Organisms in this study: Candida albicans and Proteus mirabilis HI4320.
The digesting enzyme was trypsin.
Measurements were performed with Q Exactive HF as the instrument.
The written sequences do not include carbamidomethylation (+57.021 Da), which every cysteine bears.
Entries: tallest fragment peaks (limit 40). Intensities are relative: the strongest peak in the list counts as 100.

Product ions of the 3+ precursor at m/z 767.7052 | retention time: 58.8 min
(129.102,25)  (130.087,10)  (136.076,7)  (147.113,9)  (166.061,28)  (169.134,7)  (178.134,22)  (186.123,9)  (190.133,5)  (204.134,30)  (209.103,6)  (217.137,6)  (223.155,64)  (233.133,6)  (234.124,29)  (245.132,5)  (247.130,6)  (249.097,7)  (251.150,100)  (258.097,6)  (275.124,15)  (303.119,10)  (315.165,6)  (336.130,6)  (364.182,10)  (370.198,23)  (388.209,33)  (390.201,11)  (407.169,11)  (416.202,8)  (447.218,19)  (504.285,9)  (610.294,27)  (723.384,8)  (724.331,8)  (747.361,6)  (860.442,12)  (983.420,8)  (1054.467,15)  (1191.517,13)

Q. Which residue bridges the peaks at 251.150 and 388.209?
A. Delta = 137.059; match: histidine (H) (residue mass 137.059).

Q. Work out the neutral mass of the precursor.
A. Using (m/z − 1.00728) × 3, the mass is 2300.094 Da.

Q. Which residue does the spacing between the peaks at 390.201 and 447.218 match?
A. The spacing of 57.017 matches glycine (G), whose residue mass is 57.021.

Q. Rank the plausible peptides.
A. LHHIMLDIHHACVNYGGEGK (99%)

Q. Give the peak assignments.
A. {"b2+": 251.150, "a2+": 223.155, "b3+": 388.209, "y2+": 204.134, "y6+": 610.294, "y1-H2O+": 129.102, "b3-H2O+": 370.198, "y5+": 447.218, "y10+": 1054.467, "HH internal": 275.124, "y11+": 1191.517, "b7+": 860.442, "y4+": 390.201, "y1-NH3+": 130.087, "y1+": 147.113, "y2-H2O+": 186.123, "y7+": 724.331, "y9+": 983.420, "imm(Y)": 136.076, "HH-CO internal": 247.130, "y3-H2O+": 315.165, "HA internal": 209.103, "IM-CO internal": 217.137, "IM internal": 245.132}

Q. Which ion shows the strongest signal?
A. At m/z 251.150 the ion is b2+, which denotes the first 2 residues (LH), charge 1+.

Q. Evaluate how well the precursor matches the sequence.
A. Using the theoretical m/z of 767.7054, one obtains an error of -0.2 ppm.

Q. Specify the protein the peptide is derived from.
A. Glutamate dehydrogenase (gdhA, B4F018, Proteus mirabilis), residues 401 to 420.